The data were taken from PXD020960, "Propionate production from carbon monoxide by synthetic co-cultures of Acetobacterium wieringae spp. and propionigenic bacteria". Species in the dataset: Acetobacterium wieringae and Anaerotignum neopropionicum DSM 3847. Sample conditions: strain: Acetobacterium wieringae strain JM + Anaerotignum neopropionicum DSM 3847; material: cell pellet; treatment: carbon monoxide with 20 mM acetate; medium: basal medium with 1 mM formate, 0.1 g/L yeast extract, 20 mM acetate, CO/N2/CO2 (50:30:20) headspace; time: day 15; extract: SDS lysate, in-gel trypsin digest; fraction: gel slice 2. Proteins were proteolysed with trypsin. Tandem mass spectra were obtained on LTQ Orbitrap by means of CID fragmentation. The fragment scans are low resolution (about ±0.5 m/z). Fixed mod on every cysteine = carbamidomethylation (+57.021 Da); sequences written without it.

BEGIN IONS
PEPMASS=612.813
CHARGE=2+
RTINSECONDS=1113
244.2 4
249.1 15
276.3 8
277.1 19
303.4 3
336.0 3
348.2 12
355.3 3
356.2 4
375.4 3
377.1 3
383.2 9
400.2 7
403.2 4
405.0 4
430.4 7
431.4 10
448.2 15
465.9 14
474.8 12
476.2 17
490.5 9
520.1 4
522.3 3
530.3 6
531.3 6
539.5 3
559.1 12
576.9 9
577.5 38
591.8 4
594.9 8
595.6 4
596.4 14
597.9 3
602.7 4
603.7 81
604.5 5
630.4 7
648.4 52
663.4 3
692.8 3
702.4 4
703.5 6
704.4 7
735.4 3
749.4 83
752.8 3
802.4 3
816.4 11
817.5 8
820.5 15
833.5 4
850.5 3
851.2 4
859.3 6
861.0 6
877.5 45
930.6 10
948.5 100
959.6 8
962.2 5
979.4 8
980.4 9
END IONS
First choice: YLAGATASDVTR (99%)
Modifications: none
Chemical formula: C52H85N15O19
Theoretical neutral mass: 1223.6146 Da
Bond coverage: 8 of 11
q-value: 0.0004
Source protein: Acyl-CoA dehydrogenase (acdA_2, A0A136WB49)
Residues: 321-332
Protein's organism: Anaerotignum neopropionicum
Measured neutral mass: 1223.611 Da
Order not shown by the fragments: Y1-L2, A7-S8, T11-R12
Ion assignments:
* 276.3 = y2
* 490.5 = y4
* 648.4 = y6
* 749.4 = y7
* 820.5 = y8
* 877.5 = y9
* 948.5 = y10
* 474.8 = y10++
* 277.1 = b2
* 348.2 = b3
* 476.2 = b5
* 735.4 = b8
* 850.5 = b9
* 802.4 = y8-H2O
* 930.6 = y10-H2O
* 465.9 = y10-H2O++
* 249.1 = a2
* 448.2 = a5
* 577.5 = y5 or b6
* 603.7 = precursor-H2O++